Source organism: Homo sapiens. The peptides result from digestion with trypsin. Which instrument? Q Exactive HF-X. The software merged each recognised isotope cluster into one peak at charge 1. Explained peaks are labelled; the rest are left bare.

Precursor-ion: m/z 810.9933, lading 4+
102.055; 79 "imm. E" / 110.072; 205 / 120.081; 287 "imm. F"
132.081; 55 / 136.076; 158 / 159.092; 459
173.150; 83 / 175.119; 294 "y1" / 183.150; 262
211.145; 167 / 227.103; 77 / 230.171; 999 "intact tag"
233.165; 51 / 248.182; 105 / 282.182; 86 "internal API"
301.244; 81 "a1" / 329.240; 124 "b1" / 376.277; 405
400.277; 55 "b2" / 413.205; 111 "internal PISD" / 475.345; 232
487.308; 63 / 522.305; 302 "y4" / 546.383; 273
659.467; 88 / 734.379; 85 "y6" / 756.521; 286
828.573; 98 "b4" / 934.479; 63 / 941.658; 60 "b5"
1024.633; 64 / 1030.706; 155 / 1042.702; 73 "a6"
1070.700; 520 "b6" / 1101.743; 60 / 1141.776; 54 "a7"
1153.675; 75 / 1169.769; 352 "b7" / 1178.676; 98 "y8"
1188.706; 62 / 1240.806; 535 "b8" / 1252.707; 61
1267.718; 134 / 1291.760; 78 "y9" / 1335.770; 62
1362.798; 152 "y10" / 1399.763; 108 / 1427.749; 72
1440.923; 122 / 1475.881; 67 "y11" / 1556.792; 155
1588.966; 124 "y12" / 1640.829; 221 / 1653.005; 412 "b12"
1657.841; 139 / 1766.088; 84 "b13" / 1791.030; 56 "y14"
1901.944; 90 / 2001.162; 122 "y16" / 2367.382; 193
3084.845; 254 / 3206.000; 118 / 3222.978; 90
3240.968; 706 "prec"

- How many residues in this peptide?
  A total of 24 residues.

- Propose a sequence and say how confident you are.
  (tmt)-VAAK(tmt)LEVAPISDIIAIK(tmt)SPDTFVR
Est. probability: 99%